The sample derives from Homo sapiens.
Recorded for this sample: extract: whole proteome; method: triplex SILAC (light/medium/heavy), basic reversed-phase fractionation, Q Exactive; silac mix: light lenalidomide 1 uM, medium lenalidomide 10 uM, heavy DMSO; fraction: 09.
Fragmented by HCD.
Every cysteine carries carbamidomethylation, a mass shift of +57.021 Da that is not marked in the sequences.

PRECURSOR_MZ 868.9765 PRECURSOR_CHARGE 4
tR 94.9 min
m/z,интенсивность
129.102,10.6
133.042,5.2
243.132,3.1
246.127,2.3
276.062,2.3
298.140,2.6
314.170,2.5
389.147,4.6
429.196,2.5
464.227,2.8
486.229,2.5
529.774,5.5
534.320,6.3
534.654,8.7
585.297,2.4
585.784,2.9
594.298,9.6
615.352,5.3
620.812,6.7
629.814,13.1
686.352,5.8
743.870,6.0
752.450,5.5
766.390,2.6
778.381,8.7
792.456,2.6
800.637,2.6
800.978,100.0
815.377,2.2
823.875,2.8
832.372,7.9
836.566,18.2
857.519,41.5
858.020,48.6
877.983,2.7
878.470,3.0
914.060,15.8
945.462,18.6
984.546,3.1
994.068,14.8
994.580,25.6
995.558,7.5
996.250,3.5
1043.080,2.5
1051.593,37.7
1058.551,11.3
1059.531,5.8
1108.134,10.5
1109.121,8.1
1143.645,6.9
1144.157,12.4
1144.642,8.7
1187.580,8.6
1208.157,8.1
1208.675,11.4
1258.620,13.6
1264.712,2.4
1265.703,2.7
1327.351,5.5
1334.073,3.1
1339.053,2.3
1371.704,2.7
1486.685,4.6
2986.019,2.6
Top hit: KDGNASGTTLLEALDCILPPTRPTDKPLRLPL
Certainty: highly likely, 90%
Not ruled out: none
Molecular formula: C152H258N42O48S
Mass error: +0.3 ppm
Intensity explained: 76%
Backbone bonds with an ion: 13 of 31
Identified fragments: 133.04 = immonium C(cam), 243.13 = internal LE, 276.06 = internal DC, 314.17 = internal LEA, 389.15 = internal LDC, 429.20 = internal EALD, 464.23 = b10-H2O++, 486.23 = b5+, 529.77 = b11++, 534.32 = y14+++, 534.65 = y14+++ iso1, 585.30 = b12-H2O++, 585.78 = b12-NH3++, 594.30 = b12++, 620.81 = b13-H2O++, 629.81 = b13++, 686.35 = b14++, 743.87 = b15++, 752.45 = y13++, 792.46 = y14-NH3++, 800.98 = y14++, 815.38 = b16-NH3++, 823.88 = b16++, 832.37 = b9+, 836.57 = y7+, 857.52 = y15++, 858.02 = y15++ iso1, 914.06 = y16++, 945.46 = b10+, 994.07 = y17++, 1043.08 = y18-NH3++, 1051.59 = y18++, 1058.55 = b11+, 1108.13 = y19++, 1143.65 = y20++, 1187.58 = b12+, 1208.16 = y21++, 1258.62 = b13+, 1264.71 = y22++, 1371.70 = b14+